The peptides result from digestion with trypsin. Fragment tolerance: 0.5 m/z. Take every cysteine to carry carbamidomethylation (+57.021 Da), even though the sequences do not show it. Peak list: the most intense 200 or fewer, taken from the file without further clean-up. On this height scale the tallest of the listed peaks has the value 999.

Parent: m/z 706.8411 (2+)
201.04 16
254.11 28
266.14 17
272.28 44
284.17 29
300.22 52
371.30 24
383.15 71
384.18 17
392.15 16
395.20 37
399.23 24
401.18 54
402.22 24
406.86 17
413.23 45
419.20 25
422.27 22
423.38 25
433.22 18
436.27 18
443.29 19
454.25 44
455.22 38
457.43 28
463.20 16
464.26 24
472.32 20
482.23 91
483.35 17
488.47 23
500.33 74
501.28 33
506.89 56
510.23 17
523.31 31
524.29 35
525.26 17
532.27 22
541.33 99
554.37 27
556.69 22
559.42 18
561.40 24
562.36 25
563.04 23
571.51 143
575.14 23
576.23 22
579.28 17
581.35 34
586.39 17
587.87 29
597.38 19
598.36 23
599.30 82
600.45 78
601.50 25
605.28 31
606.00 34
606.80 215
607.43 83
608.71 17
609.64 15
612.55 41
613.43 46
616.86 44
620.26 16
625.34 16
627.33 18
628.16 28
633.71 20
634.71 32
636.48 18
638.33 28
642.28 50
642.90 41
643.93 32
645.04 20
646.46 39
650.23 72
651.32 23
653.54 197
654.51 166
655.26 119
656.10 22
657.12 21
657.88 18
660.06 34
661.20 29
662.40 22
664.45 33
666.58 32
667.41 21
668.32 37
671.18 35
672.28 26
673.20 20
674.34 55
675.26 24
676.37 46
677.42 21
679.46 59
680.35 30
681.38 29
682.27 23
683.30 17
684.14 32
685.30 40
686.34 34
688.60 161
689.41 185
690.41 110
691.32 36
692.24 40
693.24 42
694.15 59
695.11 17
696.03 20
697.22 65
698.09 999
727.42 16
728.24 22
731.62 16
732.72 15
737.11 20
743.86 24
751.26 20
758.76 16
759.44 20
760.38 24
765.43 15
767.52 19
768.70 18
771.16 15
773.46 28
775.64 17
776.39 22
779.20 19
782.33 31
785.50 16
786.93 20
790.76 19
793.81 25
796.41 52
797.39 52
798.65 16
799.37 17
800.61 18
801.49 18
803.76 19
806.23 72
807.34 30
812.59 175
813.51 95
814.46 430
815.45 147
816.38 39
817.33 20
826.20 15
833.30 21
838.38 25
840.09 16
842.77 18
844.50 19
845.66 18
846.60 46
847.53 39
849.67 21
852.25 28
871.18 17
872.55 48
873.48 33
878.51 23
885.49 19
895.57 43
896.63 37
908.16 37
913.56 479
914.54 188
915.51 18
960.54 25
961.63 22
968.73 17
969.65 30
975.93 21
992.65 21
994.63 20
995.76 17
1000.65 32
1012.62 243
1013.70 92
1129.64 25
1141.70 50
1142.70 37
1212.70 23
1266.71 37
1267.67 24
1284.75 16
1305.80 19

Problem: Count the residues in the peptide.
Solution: Number of residues: 12.

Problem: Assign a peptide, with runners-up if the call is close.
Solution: EAAEVVCLQEHK 0.99

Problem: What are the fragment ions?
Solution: 272.28 [b3]; 284.17 [y2]; 401.18 [b4]; 413.23 [y3]; 482.23 [b5-18]; 483.35 [b5-18+i]; 500.33 [b5]; 501.28 [b5+i]; 523.31 [y4-18]; 524.29 [y4-17]; 541.33 [y4]; 571.51 [y9^2]; 581.35 [b6-18]; 599.30 [b6]; 606.80 [y10^2]; 698.09 [p-18^2]; 759.44 [b7]; 814.46 [y6]; 815.45 [y6+i]; 872.55 [b8]; 873.48 [b8+i]; 895.57 [y7-18]; 913.56 [y7]; 914.54 [y7+i]; 1000.65 [b9]; 1012.62 [y8]; 1013.70 [y8+i]; 1129.64 [b10]; 1141.70 [y9]; 1142.70 [y9+i]; 1212.70 [y10]

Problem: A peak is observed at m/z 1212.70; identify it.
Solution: What appears at m/z 1212.70 is y10, namely the last 10 residues (AEVVCLQEHK), charge 1+.

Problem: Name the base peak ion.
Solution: Assignment for m/z 698.09: p-18^2, i.e. the whole peptide after loss of water.

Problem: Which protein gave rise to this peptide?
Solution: DNA-(apurinic or apyrimidinic site) endonuclease (CHLRE_03g175850v5, A0A2K3DXE2), residues 280 to 291.